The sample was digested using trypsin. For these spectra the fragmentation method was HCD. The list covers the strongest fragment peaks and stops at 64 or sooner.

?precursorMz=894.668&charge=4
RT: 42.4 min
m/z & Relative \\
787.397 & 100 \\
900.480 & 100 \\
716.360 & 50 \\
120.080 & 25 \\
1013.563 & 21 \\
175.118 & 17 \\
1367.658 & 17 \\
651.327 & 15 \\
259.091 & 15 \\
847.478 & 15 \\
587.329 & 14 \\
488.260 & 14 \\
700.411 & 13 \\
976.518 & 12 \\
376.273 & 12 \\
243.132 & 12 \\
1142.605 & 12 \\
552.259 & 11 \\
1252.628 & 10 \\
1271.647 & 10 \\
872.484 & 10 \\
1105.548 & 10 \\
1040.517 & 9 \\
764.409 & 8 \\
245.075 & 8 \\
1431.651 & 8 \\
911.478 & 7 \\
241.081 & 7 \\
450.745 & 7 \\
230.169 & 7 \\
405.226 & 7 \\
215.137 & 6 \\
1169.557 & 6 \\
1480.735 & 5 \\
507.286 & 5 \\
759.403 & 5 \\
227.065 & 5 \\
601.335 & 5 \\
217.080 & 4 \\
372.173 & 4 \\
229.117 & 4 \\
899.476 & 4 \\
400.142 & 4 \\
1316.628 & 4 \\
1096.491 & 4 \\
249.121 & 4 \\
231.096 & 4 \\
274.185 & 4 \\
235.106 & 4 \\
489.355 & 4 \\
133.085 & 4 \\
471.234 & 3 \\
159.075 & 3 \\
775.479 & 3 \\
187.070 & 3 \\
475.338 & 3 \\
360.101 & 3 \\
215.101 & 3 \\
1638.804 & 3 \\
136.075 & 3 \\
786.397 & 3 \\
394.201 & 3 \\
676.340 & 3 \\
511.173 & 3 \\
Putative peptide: (tmt)-EELDAIIEEVDEDGSGTIDFEEFLVM(ox)MVR
Confidence in the match: very likely, 90%
Also possible: (tmt)-EELDAIIEEVDEDGSGTIDFEEFLVMM(ox)VR (long shot, 5%)
Molecular formula: C152[13C]4H244N33[15N]O57S2 | Calculated mass: 3574.6786 Da | Share of listed intensity explained: 88% | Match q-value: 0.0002
Peak assignments (first sequence): 120.080 = Imm-F, 159.075 = int GT, 175.118 = y1, 187.070 = int DA, 215.101 = int VD, 215.137 = int TI, 217.080 = int DE-28, 227.065 = int DE-18, 229.117 = int LD, 230.169 = intact tag, 231.096 = int EE-28, 241.081 = int EE-18, 243.132 = int EL, 245.075 = int DE, 259.091 = int EE, 274.185 = y2, 360.101 = int DED, 372.173 = int IEE, 405.226 = y3, 488.260 = y4-64, 552.259 = y4, 587.329 = y5-64, 601.335 = b3, 651.327 = y5, 700.411 = y6-64, 716.360 = b4, 759.403 = a5, 764.409 = y6, 787.397 = b5, 847.478 = y7-64, 872.484 = a6, 900.480 = b6, 911.478 = y7, 976.518 = y8-64, 1013.563 = b7, 1040.517 = y8, 1142.605 = b8, 1169.557 = y9, 1252.628 = y10-64, 1271.647 = b9, 1316.628 = y10, 1367.658 = y11-64, 1431.651 = y11, 1480.735 = y12-64, 1638.804 = y14-64